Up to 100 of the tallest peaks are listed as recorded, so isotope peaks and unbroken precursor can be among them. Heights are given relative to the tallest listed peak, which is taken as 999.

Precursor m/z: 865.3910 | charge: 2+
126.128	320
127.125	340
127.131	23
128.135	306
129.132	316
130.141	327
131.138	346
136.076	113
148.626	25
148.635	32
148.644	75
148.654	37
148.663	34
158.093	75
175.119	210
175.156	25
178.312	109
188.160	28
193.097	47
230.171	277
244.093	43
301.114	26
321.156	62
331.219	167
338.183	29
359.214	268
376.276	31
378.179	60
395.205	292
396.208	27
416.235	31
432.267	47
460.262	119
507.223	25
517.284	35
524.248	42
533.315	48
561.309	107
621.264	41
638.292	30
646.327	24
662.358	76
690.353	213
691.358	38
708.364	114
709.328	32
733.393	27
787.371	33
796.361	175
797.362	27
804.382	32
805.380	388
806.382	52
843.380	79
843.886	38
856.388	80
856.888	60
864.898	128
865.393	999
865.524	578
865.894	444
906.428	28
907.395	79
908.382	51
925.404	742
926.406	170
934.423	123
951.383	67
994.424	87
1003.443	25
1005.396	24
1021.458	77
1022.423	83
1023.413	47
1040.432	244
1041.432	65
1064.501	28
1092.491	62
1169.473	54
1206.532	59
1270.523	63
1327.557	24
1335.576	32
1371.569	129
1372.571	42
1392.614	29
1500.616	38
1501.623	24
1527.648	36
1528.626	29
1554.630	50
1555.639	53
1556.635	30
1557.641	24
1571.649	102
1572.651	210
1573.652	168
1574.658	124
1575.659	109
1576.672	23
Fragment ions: y1 175.119, y2 338.183, y3 395.205, y4 524.248, y5 638.292, y6 709.328, y7 796.361, y8 925.404, y9 1040.432, y10 1169.473, y11 1270.523, y12 1371.569, b1 359.214, b2 460.262, b3 561.309, b4 690.353, b5 805.380, b6 934.423, b7 1021.458, b8 1092.491, b9 1206.532, b10 1335.576, y1-NH3 158.093, y2-NH3 321.156, y3-NH3 378.179, y4-NH3 507.223, y5-NH3 621.264, y8-H2O 907.395, y8-NH3 908.382, y9-H2O 1022.423, y9-NH3 1023.413, b5-H2O 787.371, b7-H2O 1003.443, a1 331.219, a2 432.267, a3 533.315, a4 662.358, a6 906.428, a8 1064.501, p-H2O 2+ 856.388, p 2+ 865.393, int. NE 244.093, int. NEG 301.114, imm(Y) 136.076, cleaved tag 230.171, tag reporter 126.128, tag reporter 127.125, tag reporter 127.131, tag reporter 128.135, tag reporter 129.132, tag reporter 130.141, tag reporter 131.138, y3 isotope 396.208, b4 isotope 691.358, y7 isotope 797.362, b5 isotope 806.382, p-H2O 2+ isotope 856.888, p 2+ isotope 865.894, y8 isotope 926.406, y9 isotope 1041.432, y12 isotope 1372.571
Ranked matches: {"(+229.16)-ETTEN(+0.98)ESANEGYR": "99%"}
Modified residues: a TMT 6/10/11-plex tag on the N-terminus and deamidation on N5
Elemental formula: C67[13C]4H109N18[15N]O31
Bonds covered: 12 of 12
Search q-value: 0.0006
Measured neutral mass: 1728.767 Da
Stretches of unproven order: none

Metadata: The sample was obtained from Arabidopsis thaliana. Recorded for this sample: strain: Col-4; material: seedlings; genotype: wild type; medium: half-strength Murashige and Skoog, 1% sucrose, agar; fraction: 5. Enzyme: trypsin. Recorded with HCD fragmentation (instrument: Orbitrap Fusion Lumos).